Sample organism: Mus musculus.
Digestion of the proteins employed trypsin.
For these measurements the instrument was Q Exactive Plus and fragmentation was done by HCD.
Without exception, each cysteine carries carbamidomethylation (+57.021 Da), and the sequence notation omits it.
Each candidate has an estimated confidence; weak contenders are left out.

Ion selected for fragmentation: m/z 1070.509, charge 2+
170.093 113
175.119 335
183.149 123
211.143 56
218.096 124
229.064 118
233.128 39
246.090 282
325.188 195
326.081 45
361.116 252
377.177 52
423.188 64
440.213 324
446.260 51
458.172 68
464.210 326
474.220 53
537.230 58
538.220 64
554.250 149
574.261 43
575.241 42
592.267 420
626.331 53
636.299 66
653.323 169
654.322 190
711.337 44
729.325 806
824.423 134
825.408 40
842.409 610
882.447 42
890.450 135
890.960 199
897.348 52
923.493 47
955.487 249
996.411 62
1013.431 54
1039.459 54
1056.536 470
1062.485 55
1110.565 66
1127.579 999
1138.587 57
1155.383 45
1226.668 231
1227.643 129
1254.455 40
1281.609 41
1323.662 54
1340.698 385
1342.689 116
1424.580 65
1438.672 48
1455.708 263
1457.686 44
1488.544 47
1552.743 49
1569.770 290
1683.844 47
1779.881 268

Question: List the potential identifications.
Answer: NMDPLNDNVATLLHQSSDR [very strong]

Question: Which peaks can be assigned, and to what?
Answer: 175.119: y1 +R | 377.177: y3 +SD | 464.210: y4 +S | 592.267: y5 +Q | 729.325: y6 +H | 842.409: y7 +L | 955.487: y8 +L | 1056.536: y9 +T | 1127.579: y10 +A | 1340.698: y12 +NV | 1455.708: y13 +D | 1569.770: y14 +N | 1779.881: y16 +PL | 890.450: y16^2+ | 246.090: b2 +NM | 361.116: b3 +D | 458.172: b4 +P | 1013.431: b9 | 574.261: y5-18 | 575.241: y5-17 | 1323.662: y12-17 | 1438.672: y13-17 | 1552.743: y14-17 | 229.064: b2-17 | 897.348: b8-17 | 996.411: b9-17 | 218.096: a2 | 183.149: internal PL-28 | 211.143: internal PL | 325.188: internal PLN | 440.213: internal DPLN | 653.323: internal PLNDNV | 890.960: y16^2+ M+1